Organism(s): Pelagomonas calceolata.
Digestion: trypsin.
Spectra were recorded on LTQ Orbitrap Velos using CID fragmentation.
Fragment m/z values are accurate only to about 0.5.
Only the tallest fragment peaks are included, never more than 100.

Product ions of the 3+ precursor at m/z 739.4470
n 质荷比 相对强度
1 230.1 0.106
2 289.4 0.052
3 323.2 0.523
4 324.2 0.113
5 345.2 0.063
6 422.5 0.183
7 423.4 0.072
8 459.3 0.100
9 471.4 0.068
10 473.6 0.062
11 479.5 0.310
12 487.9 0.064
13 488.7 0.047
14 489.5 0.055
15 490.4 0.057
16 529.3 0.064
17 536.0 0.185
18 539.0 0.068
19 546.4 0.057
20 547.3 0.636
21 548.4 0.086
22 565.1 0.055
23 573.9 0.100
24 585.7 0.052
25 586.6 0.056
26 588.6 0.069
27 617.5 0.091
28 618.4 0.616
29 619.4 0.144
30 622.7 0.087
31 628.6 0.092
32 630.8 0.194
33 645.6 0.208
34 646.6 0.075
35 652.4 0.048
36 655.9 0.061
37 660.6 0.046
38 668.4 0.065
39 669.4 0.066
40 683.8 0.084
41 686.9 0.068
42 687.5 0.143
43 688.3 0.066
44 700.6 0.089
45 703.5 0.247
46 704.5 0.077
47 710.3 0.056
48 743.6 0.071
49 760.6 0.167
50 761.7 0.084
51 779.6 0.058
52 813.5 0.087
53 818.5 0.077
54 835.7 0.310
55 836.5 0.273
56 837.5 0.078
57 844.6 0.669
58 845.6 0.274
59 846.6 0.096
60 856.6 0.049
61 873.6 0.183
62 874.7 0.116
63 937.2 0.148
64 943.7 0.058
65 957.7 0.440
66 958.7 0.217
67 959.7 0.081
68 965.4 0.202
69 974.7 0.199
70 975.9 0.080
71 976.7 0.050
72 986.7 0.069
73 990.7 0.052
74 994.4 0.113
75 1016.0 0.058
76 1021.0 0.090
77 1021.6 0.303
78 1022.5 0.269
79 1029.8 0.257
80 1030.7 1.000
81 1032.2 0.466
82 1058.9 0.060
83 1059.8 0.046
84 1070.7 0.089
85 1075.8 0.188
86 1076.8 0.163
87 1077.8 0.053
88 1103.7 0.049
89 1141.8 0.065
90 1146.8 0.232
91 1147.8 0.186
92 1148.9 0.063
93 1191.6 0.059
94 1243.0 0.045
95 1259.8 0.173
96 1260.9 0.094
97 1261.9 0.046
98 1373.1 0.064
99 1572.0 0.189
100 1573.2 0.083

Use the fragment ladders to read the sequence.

A neutral mass of 2215.319 Da follows from the precursor at m/z 739.4470 with charge 3+.

y series, reading in from the C-terminus, initial value water plus a proton (19.018):
y 645.6: +626.6 = a gap (residues unknown)
y 760.6: +115.0 = D
y 873.6: +113.0 = L/I
y 974.7: +101.1 = T
y 1075.8: +101.1 = T
y 1146.8: +71.0 = A
y 1259.8: +113.0 = L/I
y 1373.1: +113.3 = L/I
The gap from the last y ion to the whole peptide (MH+) is 843.2, which corresponds to a gap (residues unknown)

With a proton (1.007) as the starting point, the b ladder from the N-terminus reads:
b1 345.2: +344.2 = D with the terminal +229.16
b3 547.3: +202.1 = a mass that would fit A + M, or D + S, or T + T
b4 618.4: +71.1 = A
b6 844.6: +226.2 = a mass that would fit E + P, or L/I + L/I
b7 957.7: +113.1 = L/I
b8 1070.7: +113.0 = L/I
b9 1141.8: +71.1 = A
b 1572.0: +430.2 = a gap (residues unknown)
The whole peptide (MH+ - H2O) lies 626.3 above the last b ion, matching a gap (residues unknown)

The steps fix [+229.1629]-D(202.1 Da)A(226.2 Da)LLATTLD(626.6 Da), where a mass stands for residues that they leave open. Leu and Ile weigh the same, so both are written L.

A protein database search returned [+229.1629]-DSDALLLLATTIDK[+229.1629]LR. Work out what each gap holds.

SD accounts for the 202.1 gap (calc. 202.059).
LL accounts for the 226.2 gap (calc. 226.168).
K[+229.1629]LR accounts for the 626.6 gap (calc. 626.443).
The whole peptide comes to 2215.319 Da, against 2215.319 measured.

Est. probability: 0.99
Assigned peaks: y3+ (645.6); y3++ (323.2); y4+ (760.6); y5+ (873.6); y6+ (974.7); y7+ (1075.8); y8+ (1146.8); y8++ (573.9); y9+ (1259.8); y9++ (630.8); y10+ (1373.1); y13++ (835.7); b1+ (345.2); b3+ (547.3); b4+ (618.4); b6+ (844.6); b7+ (957.7); b7++ (479.5); b8+ (1070.7); b8++ (536.0); b9+ (1141.8); b13+ (1572.0); b14++ (965.4); b15++ (1021.6); y3-NH3+ (628.6); y5-NH3+ (856.6); b3-H2O+ (529.3); a5+ (703.5); b3+ 13C (548.4); b4+ 13C (619.4); y3+ 13C (646.6); y4+ 13C (761.7); b6+ 13C (845.6); y5+ 13C (874.7); b7+ 13C (958.7); y6+ 13C (975.9); y7+ 13C (1076.8); y8+ 13C (1147.8); y9+ 13C (1260.9); b13+ 13C (1573.2)